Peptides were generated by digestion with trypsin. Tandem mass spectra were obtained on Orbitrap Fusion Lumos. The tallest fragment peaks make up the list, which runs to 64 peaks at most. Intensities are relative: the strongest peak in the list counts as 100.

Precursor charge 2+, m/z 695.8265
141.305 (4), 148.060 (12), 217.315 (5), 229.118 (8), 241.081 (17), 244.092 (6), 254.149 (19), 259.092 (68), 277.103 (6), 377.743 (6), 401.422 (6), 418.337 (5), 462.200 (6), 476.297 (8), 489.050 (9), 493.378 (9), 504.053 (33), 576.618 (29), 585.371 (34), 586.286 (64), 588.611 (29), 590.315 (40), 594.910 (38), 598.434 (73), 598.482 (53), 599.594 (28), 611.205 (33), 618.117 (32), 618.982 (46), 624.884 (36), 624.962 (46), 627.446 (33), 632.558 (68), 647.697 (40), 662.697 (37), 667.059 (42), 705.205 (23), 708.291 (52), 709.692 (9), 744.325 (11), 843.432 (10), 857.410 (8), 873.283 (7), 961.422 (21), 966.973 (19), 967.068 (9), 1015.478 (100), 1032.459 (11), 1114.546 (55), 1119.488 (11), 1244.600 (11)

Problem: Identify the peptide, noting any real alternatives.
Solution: {"ASLSAARGEGDVEE": 0.99}

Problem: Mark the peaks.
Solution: {"y1": 148.060, "int GEG": 244.092, "b3-H2O": 254.149, "y2-H2O": 259.092, "y2": 277.103, "b9": 843.432, "y9": 961.422, "b11": 1015.478, "y10": 1032.459, "b12": 1114.546, "y11": 1119.488}